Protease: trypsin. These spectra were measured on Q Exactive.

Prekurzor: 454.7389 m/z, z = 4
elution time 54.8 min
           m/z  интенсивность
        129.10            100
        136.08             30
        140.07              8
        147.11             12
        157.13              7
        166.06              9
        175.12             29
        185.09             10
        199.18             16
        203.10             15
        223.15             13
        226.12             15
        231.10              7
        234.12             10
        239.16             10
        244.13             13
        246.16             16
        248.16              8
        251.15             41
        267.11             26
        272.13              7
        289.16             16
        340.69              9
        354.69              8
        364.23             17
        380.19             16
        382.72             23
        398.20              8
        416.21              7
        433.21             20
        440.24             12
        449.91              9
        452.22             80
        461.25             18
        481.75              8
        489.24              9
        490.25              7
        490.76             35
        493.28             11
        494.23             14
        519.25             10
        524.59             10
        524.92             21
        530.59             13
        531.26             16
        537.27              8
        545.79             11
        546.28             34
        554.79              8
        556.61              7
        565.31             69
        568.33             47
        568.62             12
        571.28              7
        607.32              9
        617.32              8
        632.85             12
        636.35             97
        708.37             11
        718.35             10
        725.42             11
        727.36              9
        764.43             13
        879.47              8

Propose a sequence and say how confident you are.
ILHENTQTDKALYNR (firm)

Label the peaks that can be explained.
immonium Y (136.08), y1 (175.12), a2 (199.18), int LH-28 (223.15), int DK (244.13), int LH (251.15), y2-17 (272.13), y2 (289.16), b6(2+) (354.69), b3 (364.23), int LHE (380.19), y6(2+) (382.72), int TDKA (416.21), y7(2+) (440.24), y3 (452.22), y8-18(2+) (481.75), y8(2+) (490.76), b4 (493.28), int LHEN (494.23), y13(3+) (530.59), y9-18(2+) (545.79), y9-17(2+) (546.28), y9(2+) (554.79), y4 (565.31), b5 (607.32), y5 (636.35), b6 (708.37), y7 (879.47)

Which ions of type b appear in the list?
b3, b4, b5 and b6.

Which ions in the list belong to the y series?
y1, y2, y3, y4, y5, y6, y7, y8, y9 and y13.

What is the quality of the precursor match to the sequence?
Computed m/z 454.7392, giving -0.6 ppm error.

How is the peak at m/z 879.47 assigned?
The ion at m/z 879.47 is y7, corresponding to the last 7 residues (DKALYNR), charge 1+.